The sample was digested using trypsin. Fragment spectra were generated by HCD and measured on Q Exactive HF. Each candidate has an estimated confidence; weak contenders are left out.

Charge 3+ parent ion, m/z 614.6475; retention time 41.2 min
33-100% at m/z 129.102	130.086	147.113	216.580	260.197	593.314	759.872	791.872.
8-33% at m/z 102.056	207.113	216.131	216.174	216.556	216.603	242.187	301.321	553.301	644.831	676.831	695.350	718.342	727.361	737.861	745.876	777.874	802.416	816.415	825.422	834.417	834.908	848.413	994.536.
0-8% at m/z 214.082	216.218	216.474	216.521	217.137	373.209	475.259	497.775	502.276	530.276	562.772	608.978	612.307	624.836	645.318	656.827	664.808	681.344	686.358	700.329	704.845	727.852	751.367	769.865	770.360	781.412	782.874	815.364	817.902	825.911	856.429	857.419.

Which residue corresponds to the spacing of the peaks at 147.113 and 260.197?
A gap of 113.084 fits leucine or isoleucine (L/I), residue mass 113.084.

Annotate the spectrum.
147.113 -> y1 | 260.197 -> y2 | 656.827 -> y10(2+) | 530.276 -> b4 | 562.772 -> b8(2+) | 612.307 -> b9(2+) | 676.831 -> b10(2+) | 791.872 -> b12(2+) | 848.413 -> b13(2+) | 129.102 -> y1-H2O | 130.086 -> y1-NH3 | 242.187 -> y2-H2O | 624.836 -> y10-CH4SO(2+) | 718.342 -> b11-H2O(2+) | 782.874 -> b12-H2O(2+) | 217.137 -> a2 | 593.314 -> precursor-CH4SO(3+) | 608.978 -> precursor-NH3(3+) | 102.056 -> imm(E)

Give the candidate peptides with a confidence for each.
MIREYRQM(ox)VETELK (high, 95%) or M(ox)IREYRQMVETELK (very low, 5%)

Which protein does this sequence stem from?
14-3-3 protein epsilon (Ywhae, P62259), residues 81 to 94.

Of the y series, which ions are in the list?
y1, y2 and y10.

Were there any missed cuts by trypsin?
Missed cleavages: 2; C-terminal to R3 and R6.

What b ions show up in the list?
b4, b8, b9, b10, b12 and b13.